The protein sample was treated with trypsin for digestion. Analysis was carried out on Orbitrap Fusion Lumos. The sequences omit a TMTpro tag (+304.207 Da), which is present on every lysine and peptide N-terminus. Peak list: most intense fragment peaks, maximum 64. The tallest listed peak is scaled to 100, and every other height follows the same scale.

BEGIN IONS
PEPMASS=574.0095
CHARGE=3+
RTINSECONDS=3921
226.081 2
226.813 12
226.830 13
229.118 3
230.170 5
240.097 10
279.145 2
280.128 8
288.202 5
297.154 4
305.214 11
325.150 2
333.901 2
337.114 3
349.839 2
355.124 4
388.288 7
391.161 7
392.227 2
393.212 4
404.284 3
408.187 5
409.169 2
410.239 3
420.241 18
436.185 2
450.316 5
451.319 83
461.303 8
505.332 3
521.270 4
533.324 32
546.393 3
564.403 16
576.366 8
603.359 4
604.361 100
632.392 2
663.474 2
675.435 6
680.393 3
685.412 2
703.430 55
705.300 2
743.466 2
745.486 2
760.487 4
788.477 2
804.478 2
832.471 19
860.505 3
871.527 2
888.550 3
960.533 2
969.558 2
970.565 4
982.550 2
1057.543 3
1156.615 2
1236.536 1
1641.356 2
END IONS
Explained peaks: 226.081 internal QN(-nh3), 229.118 internal VE, 305.214 tag ion, 325.150 internal QN(-nh3)V, 337.114 internal EQN(-nh3)-H2O, 355.124 internal EQN(-nh3), 420.241 b1, 451.319 y1, 505.332 a2, 533.324 b2, 546.393 y2-H2O, 564.403 y2, 576.366 a3, 604.361 b3, 663.474 y3, 675.435 a4, 685.412 b4-H2O, 703.430 b4, 743.466 y4-NH3, 760.487 y4, 804.478 a5, 832.471 b5, 860.505 precursor(2+), 871.527 y5-NH3, 888.550 y5, 960.533 b6, 1057.543 b7, 1156.615 b8
Best hit: DLAVEQN(-nh3)VIK 0.90
PTMs: ammonia loss on N7; Molecular formula: C65[13C]14H132N14[15N]4O23; Precursor mass error: +0.2 ppm; Matched intensity: 74%; Backbone bonds with an ion: 9 of 9; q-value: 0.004; Species: Bdellovibrio bacteriovorus; Precursor neutral mass: 1719.007 Da